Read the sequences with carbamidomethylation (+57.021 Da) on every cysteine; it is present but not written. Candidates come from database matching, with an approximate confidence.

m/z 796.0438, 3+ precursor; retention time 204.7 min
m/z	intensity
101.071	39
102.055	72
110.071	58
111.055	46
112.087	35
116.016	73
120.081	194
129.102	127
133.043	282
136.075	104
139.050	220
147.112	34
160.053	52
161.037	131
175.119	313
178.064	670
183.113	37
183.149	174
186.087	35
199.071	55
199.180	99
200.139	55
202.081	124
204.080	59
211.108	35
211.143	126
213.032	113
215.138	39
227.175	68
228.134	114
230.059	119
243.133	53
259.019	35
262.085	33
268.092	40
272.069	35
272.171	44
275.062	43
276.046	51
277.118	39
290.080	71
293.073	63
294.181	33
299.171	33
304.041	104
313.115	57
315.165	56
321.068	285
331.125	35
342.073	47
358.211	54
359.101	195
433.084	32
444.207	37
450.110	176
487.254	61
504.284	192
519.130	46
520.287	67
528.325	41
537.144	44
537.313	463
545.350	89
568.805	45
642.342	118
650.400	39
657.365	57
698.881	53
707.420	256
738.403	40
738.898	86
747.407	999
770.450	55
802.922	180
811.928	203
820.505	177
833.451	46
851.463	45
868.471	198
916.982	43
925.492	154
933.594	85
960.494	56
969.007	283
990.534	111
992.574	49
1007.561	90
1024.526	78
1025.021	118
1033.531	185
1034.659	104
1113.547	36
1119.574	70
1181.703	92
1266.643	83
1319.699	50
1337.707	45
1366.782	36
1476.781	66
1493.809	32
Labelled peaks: 102.06 [imm(E)], 112.09 [imm(R-17)], 120.08 [imm(F)], 133.04 [a1], 136.08 [imm(Y)], 175.12 [y1], 183.15 [int PL-28], 200.14 [int NL-28], 202.08 [int SN], 211.14 [int PL], 215.14 [int TL], 228.13 [int NL], 243.13 [int LE], 262.09 [int CQ[Deamidated]-28], 277.12 [int FE], 290.08 [int CQ[Deamidated]], 293.07 [a2], 313.12 [int Q[Deamidated]SN-18], 315.17 [int SNL], 321.07 [b2], 331.13 [int Q[Deamidated]SN], 358.21 [int PLF], 433.08 [b3-17], 444.21 [int Q[Deamidated]SNL], 450.11 [b3], 487.25 [int EPLF], 504.28 [y8^2], 519.13 [b4-18], 528.33 [y4-17], 537.14 [b4], 545.35 [y4], 568.81 [y9^2], 642.34 [y10^2], 657.37 [y5-17], 698.88 [y11^2], 738.40 [y12-18^2], 738.90 [y12-17^2], 747.41 [y12^2], 770.45 [y6-17], 802.92 [y13-18^2], 811.93 [y13^2], 868.47 [y14^2], 916.98 [y15-17^2], 925.49 [y15^2], 960.49 [y16-17^2], 969.01 [y16^2], 990.53 [y8-17], 1007.56 [y8], 1024.53 [y17-18^2], 1025.02 [y17-17^2], 1033.53 [y17^2], 1113.55 [y18^2], 1119.57 [y9-17], 1266.64 [y10-17], 1476.78 [y12-17], 1493.81 [y12]
Best hit: CCQ[Deamidated]SNLEPLFEGYIETLRR
Certainty: almost certain, 99%
PTMs: deamidation on Q3
Calculated monoisotopic mass: 2385.1093 Da
Error: +0.1 ppm
Intensity explained: 60%
Observed mass: 2385.110 Da

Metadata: Sample source (organism): Homo sapiens. Experimental condition: material: primary fibroblasts; treatment: untreated control; extract: cytoplasmic fraction; method: LC-MS/MS data-dependent, Q Exactive, label-free. Fragment ions were generated by HCD.